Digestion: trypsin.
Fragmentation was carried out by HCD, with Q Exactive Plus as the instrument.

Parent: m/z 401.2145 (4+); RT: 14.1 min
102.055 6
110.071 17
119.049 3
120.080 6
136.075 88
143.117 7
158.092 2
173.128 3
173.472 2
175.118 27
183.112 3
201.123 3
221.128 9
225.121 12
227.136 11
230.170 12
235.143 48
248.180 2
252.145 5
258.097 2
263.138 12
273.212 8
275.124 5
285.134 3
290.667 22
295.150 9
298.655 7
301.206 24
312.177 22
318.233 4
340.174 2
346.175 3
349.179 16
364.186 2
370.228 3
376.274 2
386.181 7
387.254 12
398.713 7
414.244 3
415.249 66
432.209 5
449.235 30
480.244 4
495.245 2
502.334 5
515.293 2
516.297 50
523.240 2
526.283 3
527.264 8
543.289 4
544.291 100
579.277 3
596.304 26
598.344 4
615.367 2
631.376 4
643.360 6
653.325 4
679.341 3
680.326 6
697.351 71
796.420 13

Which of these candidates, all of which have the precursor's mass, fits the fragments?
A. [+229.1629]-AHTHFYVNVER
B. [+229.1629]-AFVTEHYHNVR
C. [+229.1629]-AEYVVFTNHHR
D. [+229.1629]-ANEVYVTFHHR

Choose D, [+229.1629]-ANEVYVTFHHR. Per candidate, the matched b and y ions number 3 for A, 2 for B, 5 for C and 15 for D.

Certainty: high
Annotation:
* 544.291 = b3
* 136.075 = immonium Y
* 697.351 = y5
* 415.249 = b2
* 516.297 = a3
* 235.143 = internal-VY-CO
* 449.235 = y3
* 175.118 = y1
* 596.304 = y4
* 301.206 = b1
* 312.177 = y2
* 110.071 = immonium H
* 349.179 = y5++
* 796.420 = y6
* 225.121 = y3++
* 230.170 = tag ion
* 387.254 = a2
* 263.138 = internal-VY
* 295.150 = y2-NH3
* 527.264 = b3-NH3
* 273.212 = a1
* 298.655 = y4++
* 386.181 = internal-TFH
* 398.713 = y6++
* 680.326 = y5-NH3
* 643.360 = b4
* 102.055 = immonium E
* 120.080 = immonium F
* 432.209 = y3-NH3
* 275.124 = internal-HH
* 480.244 = y7++
* 201.123 = internal-VT
* 173.128 = internal-VT-CO
* 285.134 = internal-FH
* 183.112 = internal-VT-H2O
* 526.283 = b3-H2O
* 679.341 = y5-H2O
* 346.175 = internal-YVT-H2O
* 579.277 = y4-NH3
* 615.367 = a4
* 364.186 = internal-YVT
* 158.092 = y1-NH3
* 340.174 = y5-H2O++
* 523.240 = internal-TFHH